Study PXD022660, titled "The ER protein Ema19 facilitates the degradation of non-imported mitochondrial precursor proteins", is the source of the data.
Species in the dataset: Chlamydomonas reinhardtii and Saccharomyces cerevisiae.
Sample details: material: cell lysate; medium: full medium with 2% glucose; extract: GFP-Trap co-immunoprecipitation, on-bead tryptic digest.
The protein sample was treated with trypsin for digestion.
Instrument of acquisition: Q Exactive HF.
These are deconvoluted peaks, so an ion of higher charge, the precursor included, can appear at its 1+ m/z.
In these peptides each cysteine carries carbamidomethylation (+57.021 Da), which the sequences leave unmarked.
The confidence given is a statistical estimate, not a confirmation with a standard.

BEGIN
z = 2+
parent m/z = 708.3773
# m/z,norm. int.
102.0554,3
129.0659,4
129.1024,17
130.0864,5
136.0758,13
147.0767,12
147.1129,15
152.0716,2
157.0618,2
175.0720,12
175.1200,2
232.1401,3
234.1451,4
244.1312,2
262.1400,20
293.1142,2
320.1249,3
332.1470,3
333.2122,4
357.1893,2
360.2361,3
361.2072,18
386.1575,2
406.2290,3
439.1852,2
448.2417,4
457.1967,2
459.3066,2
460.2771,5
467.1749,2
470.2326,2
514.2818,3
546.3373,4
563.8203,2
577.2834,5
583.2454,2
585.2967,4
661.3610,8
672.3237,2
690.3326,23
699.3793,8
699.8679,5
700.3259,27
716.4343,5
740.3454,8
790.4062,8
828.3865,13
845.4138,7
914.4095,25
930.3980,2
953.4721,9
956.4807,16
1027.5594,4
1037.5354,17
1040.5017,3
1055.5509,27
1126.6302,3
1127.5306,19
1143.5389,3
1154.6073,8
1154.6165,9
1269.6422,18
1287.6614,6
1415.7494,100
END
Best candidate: AERVEDQKVVDK
How sure: 0.99
Mods: none
Chemical formula: C59H102N18O22
Monoisotopic mass: 1414.7416 Da
Precursor error: -1.1 ppm
Cleavages seen: 8 of 11
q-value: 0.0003
Taxon: Saccharomyces cerevisiae
Neutral mass: 1414.740 Da
Order not fixed by the main ion series: A1-R3, V4-E5
Annotated peaks:
ion	m/z
immonium E	102.0554
y1-H2O	129.1024
y1-NH3	130.0864
y1	147.1129
y2-H2O	244.1312
y2	262.1400
b3	357.1893
y3	361.2072
y4	460.2771
b8-NH3(2+)	470.2326
b5	585.2967
prec-H2O(2+)	699.3793
prec-NH3(2+)	699.8679
b6	700.3259
y6	716.4343
b7	828.3865
b8	956.4807
a9	1027.5594
b9-H2O	1037.5354
b9	1055.5509
a10	1126.6302
b10	1154.6165
b11	1269.6422
prec	1415.7494